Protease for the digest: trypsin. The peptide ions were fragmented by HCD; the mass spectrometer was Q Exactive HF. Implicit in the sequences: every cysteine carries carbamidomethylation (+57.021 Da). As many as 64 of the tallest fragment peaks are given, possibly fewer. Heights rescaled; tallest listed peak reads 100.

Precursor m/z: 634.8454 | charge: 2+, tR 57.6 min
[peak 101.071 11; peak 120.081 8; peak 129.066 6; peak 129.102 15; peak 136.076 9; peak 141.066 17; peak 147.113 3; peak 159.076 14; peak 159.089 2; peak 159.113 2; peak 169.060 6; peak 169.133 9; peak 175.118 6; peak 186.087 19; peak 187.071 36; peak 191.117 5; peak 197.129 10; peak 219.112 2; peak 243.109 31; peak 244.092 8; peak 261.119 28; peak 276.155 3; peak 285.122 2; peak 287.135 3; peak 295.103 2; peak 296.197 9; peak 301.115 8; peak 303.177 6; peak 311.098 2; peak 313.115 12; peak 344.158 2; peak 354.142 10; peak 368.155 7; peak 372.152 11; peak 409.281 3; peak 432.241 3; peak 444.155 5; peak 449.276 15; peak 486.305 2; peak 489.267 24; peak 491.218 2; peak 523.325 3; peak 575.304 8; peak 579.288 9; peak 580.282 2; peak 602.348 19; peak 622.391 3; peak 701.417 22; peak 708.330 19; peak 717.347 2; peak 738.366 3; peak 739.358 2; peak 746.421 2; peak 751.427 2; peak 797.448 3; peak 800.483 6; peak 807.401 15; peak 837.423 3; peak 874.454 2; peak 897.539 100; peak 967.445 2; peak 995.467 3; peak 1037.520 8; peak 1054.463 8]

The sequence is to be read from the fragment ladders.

The neutral mass calculated from the precursor m/z 634.8454 and charge 2+ is 1267.676 Da.

y ions in order from the C-terminus, measured from water plus a proton (19.018):
y1 147.113: +128.095 = K
y2 276.155: +129.042 = E
y(n) 432.241: +156.086 = a gap that could be R, or G + V
y(n) 489.267: +57.026 = G
y(n) 602.348: +113.081 = L/I
y(n) 701.417: +99.069 = V
y(n) 800.483: +99.066 = V
y(n) 897.539: +97.056 = P
Gap from the last y ion to MH+: 371.14 = an open gap

b ions in order from the N-terminus, measured from a proton (1.007):
b(n) 187.071: +186.064 = a gap that could be W, or A + D, or E + G
b(n) 244.092: +57.021 = G
b(n) 372.152: +128.060 = Q

These steps get as far as <186.064>GQPVVLG<156.086>EK, leaving the gaps open. L stands for leucine or isoleucine, which have the same mass.

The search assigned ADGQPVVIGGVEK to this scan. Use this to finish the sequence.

- AD: calculated 186.064, observed 186.064
- GV: calculated 156.090, observed 156.086
Whole peptide: calculated 1267.677 Da, measured 1267.676.

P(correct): 99%
Ions assigned: y9 897.539 | b2 187.071 | y5 489.267 | y7 701.417 | int(GQ) 186.087 | y6 602.348 | y9²⁺ 449.276 | y1-H2O 129.102 | a2 159.076 | immonium Q 101.071 | b4 372.152 | int(PV) 197.129 | b4-H2O 354.142 | int(PVV) 296.197 | int(PV-CO) 169.133 | int(DGQ) 301.115 | b3 244.092 | y8 800.483 | b2-H2O 169.060 | y2 276.155 | y1 147.113 | int(PVVIGG) 523.325 | int(PVVI) 409.281 | y4 432.241 | a4 344.158